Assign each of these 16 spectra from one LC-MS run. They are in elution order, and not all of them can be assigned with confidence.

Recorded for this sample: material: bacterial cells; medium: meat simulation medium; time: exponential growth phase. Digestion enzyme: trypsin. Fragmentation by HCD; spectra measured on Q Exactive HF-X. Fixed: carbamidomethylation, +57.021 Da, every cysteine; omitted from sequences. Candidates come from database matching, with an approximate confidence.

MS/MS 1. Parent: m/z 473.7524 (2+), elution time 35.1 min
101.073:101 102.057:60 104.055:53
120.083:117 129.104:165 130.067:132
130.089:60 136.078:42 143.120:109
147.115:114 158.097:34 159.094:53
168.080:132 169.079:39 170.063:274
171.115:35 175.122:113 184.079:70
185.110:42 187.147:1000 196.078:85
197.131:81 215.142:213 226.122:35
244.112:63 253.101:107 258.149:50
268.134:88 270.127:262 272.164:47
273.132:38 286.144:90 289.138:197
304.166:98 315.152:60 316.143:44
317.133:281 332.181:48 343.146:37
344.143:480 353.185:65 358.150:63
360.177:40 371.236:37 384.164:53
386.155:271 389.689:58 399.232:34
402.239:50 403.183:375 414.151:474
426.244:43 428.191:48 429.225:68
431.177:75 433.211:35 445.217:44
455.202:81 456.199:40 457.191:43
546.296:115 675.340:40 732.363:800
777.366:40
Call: TLGELEER
Probability correct: 0.99
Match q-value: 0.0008 | Taxon: Brochothrix thermosphacta | Stretches of unproven order: T1-L2
Ion assignments:
175.122	y1+
304.166	y2+
433.211	y3+
546.296	y4+
675.340	y5+
732.363	y6+
215.142	b2+
272.164	b3+
158.097	y1-NH3+
197.131	b2-H2O+
187.147	a2+
102.057	immonium E

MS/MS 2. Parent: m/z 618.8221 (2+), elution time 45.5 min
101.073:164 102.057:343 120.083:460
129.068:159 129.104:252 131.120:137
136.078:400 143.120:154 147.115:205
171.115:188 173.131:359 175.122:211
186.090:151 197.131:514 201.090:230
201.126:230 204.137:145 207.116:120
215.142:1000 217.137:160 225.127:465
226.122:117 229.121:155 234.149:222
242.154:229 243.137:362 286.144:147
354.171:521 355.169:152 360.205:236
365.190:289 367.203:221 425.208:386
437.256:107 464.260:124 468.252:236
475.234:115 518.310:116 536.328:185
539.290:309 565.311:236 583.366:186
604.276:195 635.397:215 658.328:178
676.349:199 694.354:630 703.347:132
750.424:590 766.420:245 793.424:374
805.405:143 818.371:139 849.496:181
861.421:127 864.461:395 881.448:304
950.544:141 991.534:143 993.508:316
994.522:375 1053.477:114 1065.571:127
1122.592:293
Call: ELEAVETVMSK at M+1
Probability correct: 0.99
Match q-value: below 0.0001 | Stretches of unproven order: E1-L2
Ion assignments:
147.115	y1+
234.149	y2+
365.190	y3+
464.260	y4+
565.311	y5+
694.354	y6+
793.424	y7+
864.461	y8+
993.508	y9+
243.137	b2+
129.104	y1-H2O+
676.349	y6-H2O+
225.127	b2-H2O+
354.171	b3-H2O+
425.208	b4-H2O+
102.057	a1+
215.142	a2+

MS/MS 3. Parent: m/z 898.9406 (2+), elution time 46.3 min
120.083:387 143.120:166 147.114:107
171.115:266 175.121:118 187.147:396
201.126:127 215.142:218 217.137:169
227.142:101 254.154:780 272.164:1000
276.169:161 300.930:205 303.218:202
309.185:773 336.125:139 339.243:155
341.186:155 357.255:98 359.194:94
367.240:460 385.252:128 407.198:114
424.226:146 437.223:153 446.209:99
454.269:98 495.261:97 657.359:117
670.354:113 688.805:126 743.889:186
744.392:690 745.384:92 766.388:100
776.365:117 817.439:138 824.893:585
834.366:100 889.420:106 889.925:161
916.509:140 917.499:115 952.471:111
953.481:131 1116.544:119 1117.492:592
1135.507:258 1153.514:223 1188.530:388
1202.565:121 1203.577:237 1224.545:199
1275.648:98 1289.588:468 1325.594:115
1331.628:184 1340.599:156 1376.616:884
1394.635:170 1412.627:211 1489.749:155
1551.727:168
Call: FPGYQ[+0.9840]SYWNYADRK at M+1
Probability correct: 0.40
Not ruled out: none of these 0.60
Ion assignments:
147.114	y1+
303.218	y2+
766.388	y6+
952.471	y7+
1202.565	y9+
1331.628	y10+
1551.727	y12+
776.365	y12++
824.893	y13++
217.137	a2+
889.420	prec-H2O++
120.083	immonium F
889.925	prec-H2O++ M+1
953.481	y7+ M+1
1203.577	y9+ M+1

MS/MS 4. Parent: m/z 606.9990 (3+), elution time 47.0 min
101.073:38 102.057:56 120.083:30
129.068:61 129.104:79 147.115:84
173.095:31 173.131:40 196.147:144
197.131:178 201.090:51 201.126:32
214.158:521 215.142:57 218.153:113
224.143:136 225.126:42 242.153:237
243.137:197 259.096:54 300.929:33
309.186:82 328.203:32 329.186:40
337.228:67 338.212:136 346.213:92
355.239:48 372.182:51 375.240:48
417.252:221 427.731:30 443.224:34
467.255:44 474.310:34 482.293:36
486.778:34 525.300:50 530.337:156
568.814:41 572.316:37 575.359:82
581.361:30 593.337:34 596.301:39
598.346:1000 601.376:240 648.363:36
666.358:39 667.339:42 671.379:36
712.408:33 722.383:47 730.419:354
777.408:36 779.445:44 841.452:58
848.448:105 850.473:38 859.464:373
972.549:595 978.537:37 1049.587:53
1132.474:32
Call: NKTDLVNSVAEATELSK
Probability correct: 0.60
Not ruled out: none of these 0.40
Ion assignments:
147.115	y1+
648.363	y6+
777.408	y7+
848.448	y8+
572.316	b5+
671.379	b6+
129.104	y1-H2O+
427.731	b8-H2O++
102.057	immonium E

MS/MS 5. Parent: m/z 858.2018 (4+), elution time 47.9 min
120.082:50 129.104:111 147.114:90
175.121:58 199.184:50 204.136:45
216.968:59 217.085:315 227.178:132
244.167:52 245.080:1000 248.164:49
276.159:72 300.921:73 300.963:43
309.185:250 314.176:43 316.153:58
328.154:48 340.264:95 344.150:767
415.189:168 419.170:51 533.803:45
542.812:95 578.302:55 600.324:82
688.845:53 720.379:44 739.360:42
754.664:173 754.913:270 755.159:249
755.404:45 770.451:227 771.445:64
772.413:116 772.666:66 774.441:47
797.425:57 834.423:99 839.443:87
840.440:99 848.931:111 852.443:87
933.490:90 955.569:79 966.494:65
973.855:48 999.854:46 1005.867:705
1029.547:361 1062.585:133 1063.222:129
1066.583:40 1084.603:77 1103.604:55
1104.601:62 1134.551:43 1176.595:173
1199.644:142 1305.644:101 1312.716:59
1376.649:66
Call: DEVAPEELAHEKEVLTQQALN[+0.9840]EGKPANIVEK
Probability correct: 0.90
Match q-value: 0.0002 | Taxon: Brochothrix thermosphacta | Stretches of unproven order: D1-E2, P5-E13, V14-A19, G23-K24, P25-V29
Ion assignments:
147.114	y1+
276.159	y2+
770.451	y7+
955.569	y9+
1084.603	y10+
542.812	y10++
1199.644	y11+
600.324	y11++
1312.716	y12+
1005.867	y27+++
1029.547	y28+++
772.413	y28++++
1062.585	y29+++
245.080	b2+
344.150	b3+
415.189	b4+
739.360	b13++
129.104	y1-H2O+
533.803	y10-H2O++
217.085	a2+
316.153	a3+
314.176	ELA internal
772.666	y28++++ M+1

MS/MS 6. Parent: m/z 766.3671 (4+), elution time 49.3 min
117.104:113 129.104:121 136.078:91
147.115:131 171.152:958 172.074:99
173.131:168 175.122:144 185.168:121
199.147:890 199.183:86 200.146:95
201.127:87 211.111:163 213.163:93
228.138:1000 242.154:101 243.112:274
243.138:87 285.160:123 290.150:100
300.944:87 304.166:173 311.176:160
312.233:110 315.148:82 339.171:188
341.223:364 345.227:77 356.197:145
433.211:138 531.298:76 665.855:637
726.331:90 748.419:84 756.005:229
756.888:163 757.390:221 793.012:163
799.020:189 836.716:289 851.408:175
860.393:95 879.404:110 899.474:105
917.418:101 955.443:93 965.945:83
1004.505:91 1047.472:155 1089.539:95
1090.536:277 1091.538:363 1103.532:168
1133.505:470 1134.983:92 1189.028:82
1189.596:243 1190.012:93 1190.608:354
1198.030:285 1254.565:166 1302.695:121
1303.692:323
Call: VVLN[+0.9840]GALEGDYNDHIEFINREDDEER
Probability correct: 0.80
Not ruled out: VVLNGALEGDYNDHIEFINREDDEER at M+1 0.15
Either deamidation, or the instrument picked a heavier isotope.
Taxon: Brochothrix thermosphacta
Ion assignments, taking the likeliest candidate:
175.122	y1+
304.166	y2+
433.211	y3+
726.331	y11++
851.408	y13++
965.945	y15++
1047.472	y16++
1133.505	y18++
756.005	y18+++
1198.030	y19++
799.020	y19+++
1254.565	y20++
836.716	y20+++
860.393	y21+++
879.404	y22+++
955.443	y24+++
199.147	b2+
312.233	b3+
1189.028	y19-H2O++
171.152	a2+
242.154	GAL internal
136.078	immonium Y

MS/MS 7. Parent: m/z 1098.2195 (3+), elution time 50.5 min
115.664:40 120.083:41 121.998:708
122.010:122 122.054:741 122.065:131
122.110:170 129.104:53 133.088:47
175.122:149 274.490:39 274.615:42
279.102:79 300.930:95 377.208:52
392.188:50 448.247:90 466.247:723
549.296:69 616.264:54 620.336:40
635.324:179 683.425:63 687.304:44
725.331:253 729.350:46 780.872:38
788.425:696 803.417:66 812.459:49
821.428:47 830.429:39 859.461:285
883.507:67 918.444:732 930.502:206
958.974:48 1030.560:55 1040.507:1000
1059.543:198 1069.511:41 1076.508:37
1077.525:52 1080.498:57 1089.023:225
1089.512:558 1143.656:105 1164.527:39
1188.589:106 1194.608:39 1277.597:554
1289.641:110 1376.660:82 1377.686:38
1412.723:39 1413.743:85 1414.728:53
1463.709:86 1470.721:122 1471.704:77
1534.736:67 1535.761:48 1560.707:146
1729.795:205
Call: VLKENVEAFLN[+0.9840]GDSAAVASSTEEAAPAATATEK
Probability correct: 0.90
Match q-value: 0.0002 | Stretches of unproven order: V1-V6, N11-A16, P26-A27, T31-K33
Ion assignments:
377.208	y3+
448.247	y4+
549.296	y5+
620.336	y6+
788.425	y8+
859.461	y9+
930.502	y10+
1059.543	y11+
1188.589	y12+
1289.641	y13+
1376.660	y14+
1463.709	y15+
1534.736	y16+
683.425	b6+
812.459	b7+
883.507	b8+
1030.560	b9+
1143.656	b10+
830.429	b16++
129.104	y1-H2O+
1412.723	b13-H2O+
821.428	b16-H2O++
120.083	immonium F

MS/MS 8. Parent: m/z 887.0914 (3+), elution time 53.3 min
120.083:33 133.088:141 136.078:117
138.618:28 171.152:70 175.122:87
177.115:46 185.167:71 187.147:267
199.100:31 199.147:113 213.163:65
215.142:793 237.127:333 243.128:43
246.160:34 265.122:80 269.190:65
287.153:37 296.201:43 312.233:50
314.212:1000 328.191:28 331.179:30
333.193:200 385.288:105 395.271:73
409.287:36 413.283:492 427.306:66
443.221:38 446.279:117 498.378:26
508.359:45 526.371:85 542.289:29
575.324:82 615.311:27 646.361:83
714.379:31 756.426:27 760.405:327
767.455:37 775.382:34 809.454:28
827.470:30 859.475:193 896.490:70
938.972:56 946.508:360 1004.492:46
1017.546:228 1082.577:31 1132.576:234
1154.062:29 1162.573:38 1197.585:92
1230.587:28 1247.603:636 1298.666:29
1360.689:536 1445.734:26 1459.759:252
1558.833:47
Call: TYSGNQMTTTQFTDWESTLYKR at M+1
Probability correct: 0.90
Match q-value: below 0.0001 | Stretches of unproven order: T1-Y2, G4-Q6, T8-Q11, T13-D14, S17-K21
Ion assignments:
175.122	y1+
767.455	y6+
896.490	y7+
1082.577	y8+
1298.666	y10+
1445.734	y11+
938.972	y15++
1004.492	y16++
1154.062	y19++
265.122	b2+
237.127	a2+
120.083	immonium F
136.078	immonium Y

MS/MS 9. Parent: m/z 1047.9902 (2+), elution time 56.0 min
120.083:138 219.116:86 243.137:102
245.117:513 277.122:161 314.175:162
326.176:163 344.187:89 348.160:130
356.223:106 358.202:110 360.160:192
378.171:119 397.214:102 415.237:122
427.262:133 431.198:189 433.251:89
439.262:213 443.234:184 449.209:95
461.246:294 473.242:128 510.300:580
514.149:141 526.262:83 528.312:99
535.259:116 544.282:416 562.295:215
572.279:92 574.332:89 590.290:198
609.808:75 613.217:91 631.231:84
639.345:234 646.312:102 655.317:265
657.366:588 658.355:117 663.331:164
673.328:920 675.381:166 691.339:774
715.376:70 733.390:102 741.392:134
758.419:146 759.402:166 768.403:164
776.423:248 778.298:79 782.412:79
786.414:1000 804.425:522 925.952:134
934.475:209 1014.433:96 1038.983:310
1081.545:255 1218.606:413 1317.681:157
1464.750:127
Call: EDGDDVFVHFSAIQSD[-18.0106]GFK
Probability correct: 0.20
Not ruled out: EDGDDVFVHFSAIQS[-18.0106]DGFK 0.20; none of these 0.60
The peaks do not settle the modification site.
Ion assignments, taking the likeliest candidate:
535.259	y5+
934.475	y9+
1081.545	y10+
1218.606	y11+
609.808	y11++
1317.681	y12+
1464.750	y13+
782.412	y14++
925.952	y17++
631.231	b6+
778.298	b7+
1014.433	b9+
431.198	y4-NH3+
514.149	b5-H2O+
613.217	b6-H2O+
1038.983	prec-H2O++
120.083	immonium F

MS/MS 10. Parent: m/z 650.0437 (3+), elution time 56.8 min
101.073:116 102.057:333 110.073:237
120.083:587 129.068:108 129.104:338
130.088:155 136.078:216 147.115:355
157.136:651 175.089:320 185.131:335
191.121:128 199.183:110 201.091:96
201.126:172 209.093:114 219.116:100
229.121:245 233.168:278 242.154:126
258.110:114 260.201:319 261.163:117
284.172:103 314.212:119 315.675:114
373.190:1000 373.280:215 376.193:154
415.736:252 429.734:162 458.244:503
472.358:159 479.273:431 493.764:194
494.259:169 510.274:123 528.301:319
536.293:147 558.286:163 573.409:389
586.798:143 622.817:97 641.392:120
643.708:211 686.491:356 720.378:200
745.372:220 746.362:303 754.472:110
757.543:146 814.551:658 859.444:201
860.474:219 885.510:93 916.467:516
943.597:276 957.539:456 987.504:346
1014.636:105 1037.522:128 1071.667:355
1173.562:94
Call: QPITAHDIGAEGALTVLLK at M+1
Probability correct: 0.90
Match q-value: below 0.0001 | Taxon: Brochothrix thermosphacta | Stretches of unproven order: Q1-G9, G12-A13, V16-L17
Ion assignments:
147.115	y1+
260.201	y2+
472.358	y4+
573.409	y5+
686.491	y6+
814.551	y8+
943.597	y9+
1014.636	y10+
129.104	y1-H2O+
130.088	y1-NH3+
209.093	b2-NH3+
315.675	b6-H2O++
745.372	b7-H2O+
746.362	b7-NH3+
373.190	b7-H2O++
859.444	b8-NH3+
429.734	b8-H2O++
916.467	b9-NH3+
458.244	b9-H2O++
987.504	b10-NH3+
493.764	b10-H2O++
558.286	b11-H2O++
1173.562	b12-NH3+
586.798	b12-H2O++
101.073	a1+
643.708	prec-H2O+++
129.068	GA internal
157.136	AL-CO internal
185.131	AL internal
201.091	AE internal
201.126	TV internal
229.121	DI internal
242.154	IGA internal
258.110	GAE internal
314.212	LTV internal
102.057	immonium E
110.073	immonium H

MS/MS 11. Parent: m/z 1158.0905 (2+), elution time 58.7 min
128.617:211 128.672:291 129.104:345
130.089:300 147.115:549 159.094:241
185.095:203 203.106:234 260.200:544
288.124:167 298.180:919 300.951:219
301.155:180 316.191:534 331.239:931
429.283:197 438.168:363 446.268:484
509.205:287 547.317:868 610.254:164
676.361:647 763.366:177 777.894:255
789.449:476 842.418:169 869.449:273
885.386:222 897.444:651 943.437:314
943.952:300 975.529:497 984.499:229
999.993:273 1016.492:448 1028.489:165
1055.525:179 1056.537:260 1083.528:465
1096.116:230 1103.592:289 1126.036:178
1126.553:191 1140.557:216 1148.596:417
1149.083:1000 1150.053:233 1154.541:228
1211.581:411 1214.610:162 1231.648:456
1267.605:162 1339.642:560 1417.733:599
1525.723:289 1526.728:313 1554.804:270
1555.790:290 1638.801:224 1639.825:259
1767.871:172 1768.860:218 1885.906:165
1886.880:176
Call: TTLLSDEHWQQWLETDALK at M+1
Probability correct: 0.99
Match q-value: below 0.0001 | Stretches of unproven order: S5-D6
Ion assignments:
147.115	y1+
260.200	y2+
331.239	y3+
446.268	y4+
547.317	y5+
676.361	y6+
789.449	y7+
975.529	y8+
1103.592	y9+
1231.648	y10+
1417.733	y11+
1554.804	y12+
777.894	y12++
842.418	y13++
1885.906	y15+
999.993	y16++
1056.537	y17++
203.106	b2+
316.191	b3+
429.283	b4+
897.444	b8+
1083.528	b9+
1211.581	b10+
1339.642	b11+
1525.723	b12+
763.366	b12++
1638.801	b13+
1767.871	b14+
129.104	y1-H2O+
130.089	y1-NH3+
1214.610	y10-NH3+
185.095	b2-H2O+
298.180	b3-H2O+
869.449	a8+
1055.525	a9+
1149.083	prec-NH3++
288.124	TDA internal
159.094	immonium W
1526.728	b12+ M+1
1768.860	b14+ M+1

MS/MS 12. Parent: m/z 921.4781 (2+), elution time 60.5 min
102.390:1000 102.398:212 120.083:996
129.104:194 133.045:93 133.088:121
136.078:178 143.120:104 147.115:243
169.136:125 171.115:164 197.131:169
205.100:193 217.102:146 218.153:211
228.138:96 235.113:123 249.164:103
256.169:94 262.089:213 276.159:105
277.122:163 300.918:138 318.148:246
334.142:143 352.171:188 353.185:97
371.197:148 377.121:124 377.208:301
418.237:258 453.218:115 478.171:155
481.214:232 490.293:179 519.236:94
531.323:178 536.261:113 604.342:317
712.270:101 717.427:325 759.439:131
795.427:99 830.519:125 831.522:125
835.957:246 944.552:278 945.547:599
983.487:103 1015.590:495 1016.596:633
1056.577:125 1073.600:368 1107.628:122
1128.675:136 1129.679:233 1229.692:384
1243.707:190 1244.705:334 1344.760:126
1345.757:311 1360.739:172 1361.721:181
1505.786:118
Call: FGFEMGVQSVEVIAEAK at M+1
Probability correct: 0.99
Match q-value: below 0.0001 | Stretches of unproven order: F1-G2, G6-V7, S9-V10, E11-V12, A14-E15
Ion assignments:
147.115	y1+
218.153	y2+
418.237	y4+
531.323	y5+
759.439	y7+
945.547	y9+
1073.600	y10+
1229.692	y12+
1360.739	y13+
205.100	b2+
352.171	b3+
481.214	b4+
129.104	y1-H2O+
1056.577	y10-NH3+
453.218	a4+
334.142	GFE internal
120.083	immonium F

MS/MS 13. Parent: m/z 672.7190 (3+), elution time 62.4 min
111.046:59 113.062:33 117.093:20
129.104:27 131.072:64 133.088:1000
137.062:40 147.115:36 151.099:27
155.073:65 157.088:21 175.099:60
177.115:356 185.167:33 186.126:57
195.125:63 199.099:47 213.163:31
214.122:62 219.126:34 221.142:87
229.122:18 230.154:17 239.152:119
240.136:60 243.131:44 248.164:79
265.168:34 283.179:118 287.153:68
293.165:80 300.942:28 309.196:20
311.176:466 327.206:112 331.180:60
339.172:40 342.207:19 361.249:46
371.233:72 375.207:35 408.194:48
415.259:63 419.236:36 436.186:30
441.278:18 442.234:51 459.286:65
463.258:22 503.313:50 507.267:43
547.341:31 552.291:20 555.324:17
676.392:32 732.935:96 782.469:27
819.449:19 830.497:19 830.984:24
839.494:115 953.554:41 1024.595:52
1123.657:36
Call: AD[-18.0106]GINVLDIVAHDNLIITK
Probability correct: 0.35
Not ruled out: none of these 0.65
Ion assignments:
147.115	y1+
248.164	y2+
361.249	y3+
953.554	y8+
1024.595	y9+
1123.657	y10+
676.392	y12++
732.935	y13++
782.469	y14++
839.494	y15++
339.172	b4+
552.291	b6+
129.104	y1-H2O+
230.154	y2-H2O+
830.984	y15-NH3++
436.186	b5-NH3+
819.449	b16-H2O++
311.176	a4+

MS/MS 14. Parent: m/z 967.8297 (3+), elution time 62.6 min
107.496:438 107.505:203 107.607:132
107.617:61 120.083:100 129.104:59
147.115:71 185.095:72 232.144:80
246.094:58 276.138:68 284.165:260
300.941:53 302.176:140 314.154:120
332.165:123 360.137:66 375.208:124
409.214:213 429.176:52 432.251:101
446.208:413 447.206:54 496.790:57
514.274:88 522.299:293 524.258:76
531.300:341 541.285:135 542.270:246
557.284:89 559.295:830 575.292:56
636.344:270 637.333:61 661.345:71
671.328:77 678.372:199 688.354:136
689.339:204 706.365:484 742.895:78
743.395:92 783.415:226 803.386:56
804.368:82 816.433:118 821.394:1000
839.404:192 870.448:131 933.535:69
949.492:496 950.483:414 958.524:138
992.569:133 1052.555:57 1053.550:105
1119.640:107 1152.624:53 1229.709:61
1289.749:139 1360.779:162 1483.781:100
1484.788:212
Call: MNNVFSDKITLNN[+0.9840]GVEMPQIGFGVFK at M+1
Probability correct: 0.30
Not ruled out: MNNVFSDKITLN[+0.9840]NGVEMPQIGFGVFK at M+1 0.05; none of these 0.65
Ion assignments, taking the likeliest candidate:
147.115	y1+
992.569	y9+
496.790	y9++
246.094	b2+
360.137	b3+
129.104	y1-H2O+
120.083	immonium F

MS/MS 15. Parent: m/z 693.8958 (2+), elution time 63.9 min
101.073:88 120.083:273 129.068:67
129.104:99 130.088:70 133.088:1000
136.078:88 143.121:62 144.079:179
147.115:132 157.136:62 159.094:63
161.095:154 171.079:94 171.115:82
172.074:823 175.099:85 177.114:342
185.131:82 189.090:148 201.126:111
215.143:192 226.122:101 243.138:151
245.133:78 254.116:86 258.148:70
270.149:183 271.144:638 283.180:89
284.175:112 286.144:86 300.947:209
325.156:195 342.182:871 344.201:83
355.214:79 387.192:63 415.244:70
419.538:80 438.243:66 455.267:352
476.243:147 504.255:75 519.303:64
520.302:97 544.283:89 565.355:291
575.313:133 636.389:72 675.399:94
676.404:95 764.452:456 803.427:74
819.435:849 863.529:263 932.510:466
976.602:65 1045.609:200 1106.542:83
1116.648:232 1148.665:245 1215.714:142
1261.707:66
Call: [+43.0058]-QVALLPFVAEEK
Probability correct: 0.90
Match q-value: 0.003 | Taxon: Brochothrix thermosphacta | Stretches of unproven order: P6-F7, A9-E11
Ion assignments:
147.115	y1+
476.243	y4+
575.313	y5+
819.435	y7+
1045.609	y9+
1116.648	y10+
1215.714	y11+
172.074	b1+
271.144	b2+
342.182	b3+
455.267	b4+
129.104	y1-H2O+
130.088	y1-NH3+
258.148	y2-H2O+
387.192	y3-H2O+
254.116	b2-NH3+
325.156	b3-NH3+
438.243	b4-NH3+
144.079	a1+
143.121	VA-CO internal
157.136	AL-CO internal
171.115	VA internal
185.131	AL internal
245.133	PF internal
344.201	PFV internal
544.283	PFVAE internal
101.073	immonium Q
120.083	immonium F

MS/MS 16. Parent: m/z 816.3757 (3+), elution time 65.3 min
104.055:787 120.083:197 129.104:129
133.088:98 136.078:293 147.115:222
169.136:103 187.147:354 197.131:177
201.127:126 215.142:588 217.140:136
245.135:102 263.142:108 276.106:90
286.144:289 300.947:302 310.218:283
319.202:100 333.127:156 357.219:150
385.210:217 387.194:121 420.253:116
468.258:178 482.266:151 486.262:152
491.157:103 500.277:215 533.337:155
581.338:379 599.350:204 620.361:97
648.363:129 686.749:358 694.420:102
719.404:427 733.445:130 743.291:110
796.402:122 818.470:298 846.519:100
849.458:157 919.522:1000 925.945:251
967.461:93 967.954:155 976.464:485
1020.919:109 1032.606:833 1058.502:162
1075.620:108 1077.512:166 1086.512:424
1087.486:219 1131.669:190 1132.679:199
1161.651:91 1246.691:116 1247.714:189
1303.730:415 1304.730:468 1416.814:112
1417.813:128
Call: SGMGYTGSDSIYDLIENAQFIK with a calcium ion in place of two protons (+37.947 Da); the site is not settled
Probability correct: 0.40
Not ruled out: none of these 0.60
Ion assignments:
147.115	y1+
849.458	y7+
1075.620	y9+
925.945	y16++
976.464	y17++
1086.512	y19++
276.106	b3+
333.127	b4+
129.104	y1-H2O+
967.461	y17-H2O++
967.954	y17-NH3++
1077.512	y19-H2O++
104.055	immonium M
120.083	immonium F
136.078	immonium Y